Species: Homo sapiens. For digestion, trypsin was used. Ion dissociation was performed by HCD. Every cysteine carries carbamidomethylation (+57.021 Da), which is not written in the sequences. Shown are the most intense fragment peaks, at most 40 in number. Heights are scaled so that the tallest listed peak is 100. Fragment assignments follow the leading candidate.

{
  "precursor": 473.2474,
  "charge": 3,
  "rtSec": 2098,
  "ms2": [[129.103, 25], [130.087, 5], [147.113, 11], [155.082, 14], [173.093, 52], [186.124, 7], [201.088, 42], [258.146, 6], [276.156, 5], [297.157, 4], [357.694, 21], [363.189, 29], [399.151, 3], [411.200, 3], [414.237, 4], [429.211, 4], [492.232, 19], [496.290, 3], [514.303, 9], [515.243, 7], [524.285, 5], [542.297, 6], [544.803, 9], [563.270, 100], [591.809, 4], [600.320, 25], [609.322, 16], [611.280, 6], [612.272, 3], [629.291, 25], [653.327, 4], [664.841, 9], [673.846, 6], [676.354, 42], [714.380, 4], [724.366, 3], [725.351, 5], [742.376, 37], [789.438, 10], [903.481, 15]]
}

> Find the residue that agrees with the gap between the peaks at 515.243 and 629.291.
Delta = 114.048; match: asparagine (N) (residue mass 114.043).

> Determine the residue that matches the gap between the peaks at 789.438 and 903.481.
The gap amounts to 114.043; the matching residue is asparagine (N) at residue mass 114.043.

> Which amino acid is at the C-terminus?
Lysine, written K.

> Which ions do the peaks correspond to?
* 147.113 = y1
* 276.156 = y2
* 363.189 = y3
* 492.232 = y4
* 563.270 = y5
* 676.354 = y6
* 789.438 = y7
* 903.481 = y8
* 544.803 = y10(2+)
* 609.322 = y11(2+)
* 673.846 = y12(2+)
* 201.088 = b2
* 515.243 = b5
* 629.291 = b6
* 742.376 = b7
* 129.103 = y1-H2O
* 130.087 = y1-NH3
* 258.146 = y2-H2O
* 600.320 = y11-H2O(2+)
* 664.841 = y12-H2O(2+)
* 611.280 = b6-H2O
* 724.366 = b7-H2O
* 725.351 = b7-NH3
* 173.093 = a2
* 714.380 = a7
* 186.124 = int. GK
* 429.211 = int. EGKN

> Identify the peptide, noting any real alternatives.
AEEGKNILAESQ[Deamidated]K
Est. probability: 0.99

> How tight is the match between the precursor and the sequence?
That is an error of +7.6 ppm, since the calculated m/z is 473.2438.

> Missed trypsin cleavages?
The peptide has 1, after K5.

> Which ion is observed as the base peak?
The ion y5 accounts for m/z 563.270: the last 5 residues (AESQK), charge 1+.

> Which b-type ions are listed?
b2, b5, b6 and b7.